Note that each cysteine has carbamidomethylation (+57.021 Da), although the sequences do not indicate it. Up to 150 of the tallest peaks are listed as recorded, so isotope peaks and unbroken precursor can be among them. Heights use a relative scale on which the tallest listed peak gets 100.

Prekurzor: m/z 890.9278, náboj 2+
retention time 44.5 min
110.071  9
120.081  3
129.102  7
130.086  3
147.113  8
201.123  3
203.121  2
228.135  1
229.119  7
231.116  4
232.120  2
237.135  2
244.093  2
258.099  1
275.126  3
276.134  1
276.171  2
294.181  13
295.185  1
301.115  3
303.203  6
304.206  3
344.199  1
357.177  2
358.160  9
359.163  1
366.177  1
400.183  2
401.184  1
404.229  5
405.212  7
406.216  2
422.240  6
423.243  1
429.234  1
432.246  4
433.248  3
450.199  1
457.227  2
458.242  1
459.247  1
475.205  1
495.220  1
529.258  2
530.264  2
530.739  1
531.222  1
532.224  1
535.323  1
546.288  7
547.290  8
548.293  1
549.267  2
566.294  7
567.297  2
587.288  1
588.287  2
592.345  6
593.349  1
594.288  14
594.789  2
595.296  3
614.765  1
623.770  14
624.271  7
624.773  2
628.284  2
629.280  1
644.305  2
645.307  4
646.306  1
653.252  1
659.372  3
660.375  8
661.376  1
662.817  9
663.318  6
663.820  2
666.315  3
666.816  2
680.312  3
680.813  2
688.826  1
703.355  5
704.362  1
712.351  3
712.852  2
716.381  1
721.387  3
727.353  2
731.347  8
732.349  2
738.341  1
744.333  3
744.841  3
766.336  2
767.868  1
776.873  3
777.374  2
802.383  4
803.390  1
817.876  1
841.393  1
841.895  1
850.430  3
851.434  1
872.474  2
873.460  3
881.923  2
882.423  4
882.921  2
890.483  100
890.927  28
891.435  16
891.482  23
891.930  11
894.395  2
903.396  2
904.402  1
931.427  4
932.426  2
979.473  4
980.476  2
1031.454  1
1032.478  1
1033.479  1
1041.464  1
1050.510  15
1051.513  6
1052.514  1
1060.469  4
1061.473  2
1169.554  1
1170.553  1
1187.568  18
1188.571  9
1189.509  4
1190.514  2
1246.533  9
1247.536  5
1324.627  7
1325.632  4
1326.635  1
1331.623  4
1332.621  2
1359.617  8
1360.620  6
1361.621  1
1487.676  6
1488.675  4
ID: VEEVHHAEEEGIQFK
Chance of being right: 99%
Theoretical neutral mass: 1779.8428 Da
Error: -1.0 ppm
Matched intensity: 63%
Source protein: NADPH-dependent glutamate synthase (gltA, A0A857DIQ5)
Precursor neutral mass: 1779.841 Da
Stretches of unproven order: none
Ion assignments:
| m/z | ion |
|---|---|
| 147.113 | y1+ |
| 294.181 | y2+ |
| 422.240 | y3+ |
| 535.323 | y4+ |
| 592.345 | y5+ |
| 721.387 | y6+ |
| 850.430 | y7+ |
| 979.473 | y8+ |
| 1050.510 | y9+ |
| 1187.568 | y10+ |
| 1324.627 | y11+ |
| 662.817 | y11++ |
| 712.351 | y12++ |
| 776.873 | y13++ |
| 841.393 | y14++ |
| 229.119 | b2+ |
| 358.160 | b3+ |
| 457.227 | b4+ |
| 594.288 | b5+ |
| 731.347 | b6+ |
| 802.383 | b7+ |
| 931.427 | b8+ |
| 1060.469 | b9+ |
| 530.739 | b9++ |
| 1189.509 | b10+ |
| 1246.533 | b11+ |
| 623.770 | b11++ |
| 1359.617 | b12+ |
| 680.312 | b12++ |
| 1487.676 | b13+ |
| 817.876 | b14++ |
| 129.102 | y1-H2O+ |
| 130.086 | y1-NH3+ |
| 276.171 | y2-H2O+ |
| 404.229 | y3-H2O+ |
| 405.212 | y3-NH3+ |
| 1169.554 | y10-H2O+ |
| 767.868 | y13-H2O++ |
| 614.765 | b11-H2O++ |
| 201.123 | a2+ |
| 429.234 | a4+ |
| 566.294 | a5+ |
| 703.355 | a6+ |
| 1032.478 | a9+ |
| 1331.623 | a12+ |
| 881.923 | prec-H2O++ |
| 882.423 | prec-NH3++ |
| 890.927 | prec++ |
| 237.135 | int VH |
| 275.126 | int HH |
| 276.134 | int QF |
| 366.177 | int EVH |
| 475.205 | int HHAE |
| 495.220 | int EEVH |
| 110.071 | imm. H |
| 120.081 | imm. F |
| 295.185 | y2+ iso1 |
| 359.163 | b3+ iso1 |
| 406.216 | y3-NH3+ iso1 |
| 423.243 | y3+ iso1 |
| 567.297 | a5+ iso1 |
| 593.349 | y5+ iso1 |
| 595.296 | b5+ iso1 |
| 624.271 | b11++ iso1 |
| 624.773 | b11++ iso2 |
| 663.318 | y11++ iso1 |
| 663.820 | y11++ iso2 |
| 680.813 | b12++ iso1 |
| 704.362 | a6+ iso1 |
| 712.852 | y12++ iso1 |
| 732.349 | b6+ iso1 |
| 777.374 | y13++ iso1 |
| 803.390 | b7+ iso1 |
| 841.895 | y14++ iso1 |
| 851.434 | y7+ iso1 |
| 882.921 | prec-NH3++ iso1 |
| 891.435 | prec++ iso1 |
| 891.930 | prec++ iso2 |
| 932.426 | b8+ iso1 |
| 980.476 | y8+ iso1 |
| 1033.479 | a9+ iso1 |
| 1051.513 | y9+ iso1 |
| 1052.514 | y9+ iso2 |
| 1061.473 | b9+ iso1 |
| 1170.553 | y10-H2O+ iso1 |
| 1188.571 | y10+ iso1 |
| 1190.514 | b10+ iso1 |
| 1247.536 | b11+ iso1 |
| 1325.632 | y11+ iso1 |
| 1326.635 | y11+ iso2 |
| 1332.621 | a12+ iso1 |
| 1360.620 | b12+ iso1 |
| 1361.621 | b12+ iso2 |
| 1488.675 | b13+ iso1 |

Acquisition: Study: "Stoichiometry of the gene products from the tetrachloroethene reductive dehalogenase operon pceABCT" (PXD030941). Species: Dehalobacter restrictus. The protein sample was treated with trypsin for digestion. The fragmentation method was HCD, and the measurements were made on Orbitrap Exploris 480.